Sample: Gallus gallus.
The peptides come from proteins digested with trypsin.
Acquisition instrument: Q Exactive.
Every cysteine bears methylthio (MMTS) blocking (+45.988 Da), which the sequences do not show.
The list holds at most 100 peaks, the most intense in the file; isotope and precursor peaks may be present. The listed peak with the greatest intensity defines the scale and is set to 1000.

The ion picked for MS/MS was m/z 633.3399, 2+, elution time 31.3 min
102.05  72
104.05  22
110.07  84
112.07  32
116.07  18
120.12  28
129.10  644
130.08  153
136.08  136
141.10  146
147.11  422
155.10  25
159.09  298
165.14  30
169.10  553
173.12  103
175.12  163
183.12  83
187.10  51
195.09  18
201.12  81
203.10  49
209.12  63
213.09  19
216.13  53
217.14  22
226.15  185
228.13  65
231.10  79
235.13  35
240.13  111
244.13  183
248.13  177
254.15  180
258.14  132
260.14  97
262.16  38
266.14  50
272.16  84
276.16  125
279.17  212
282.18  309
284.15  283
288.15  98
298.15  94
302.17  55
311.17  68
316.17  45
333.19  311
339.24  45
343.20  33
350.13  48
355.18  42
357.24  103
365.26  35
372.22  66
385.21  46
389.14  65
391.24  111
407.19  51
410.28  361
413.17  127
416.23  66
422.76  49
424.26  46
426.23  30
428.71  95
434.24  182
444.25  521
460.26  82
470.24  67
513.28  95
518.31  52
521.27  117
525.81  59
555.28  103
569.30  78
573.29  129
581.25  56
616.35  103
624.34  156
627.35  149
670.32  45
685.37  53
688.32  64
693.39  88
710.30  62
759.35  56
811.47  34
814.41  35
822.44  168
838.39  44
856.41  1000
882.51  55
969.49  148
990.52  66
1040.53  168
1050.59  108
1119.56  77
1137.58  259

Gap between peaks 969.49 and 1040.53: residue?
Observed difference: 71.04. Matching residue: alanine (A). Residue mass: 71.04.

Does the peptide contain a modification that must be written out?
The answer is no.

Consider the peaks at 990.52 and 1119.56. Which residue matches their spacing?
Spacing 129.04 -> glutamate (E), residue mass 129.04.

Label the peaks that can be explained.
276.16 → y2 +EK
444.25 → y4 +PA
573.29 → y5 +E
688.32 → y6 +D
759.35 → y7 +A
856.41 → y8 +P
428.71 → y8++
969.49 → y9 +L
1040.53 → y10 +A
1137.58 → y11 +P
569.30 → y11++
410.28 → b4
822.44 → b8
990.52 → b10 +PA
1119.56 → b11 +E
129.10 → y1-H2O
426.23 → y4-H2O
555.28 → y5-H2O
838.39 → y8-H2O
624.34 → prec-H2O++
282.18 → internal-PAL
413.17 → internal-PADE
581.25 → internal-PADEPA

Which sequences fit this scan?
KPALPADEPAEK (99%)

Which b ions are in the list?
b4, b8, b10 and b11.

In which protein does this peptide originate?
Proteasome subunit alpha type-1 (PSMA1, O42265), residues 242 to 253.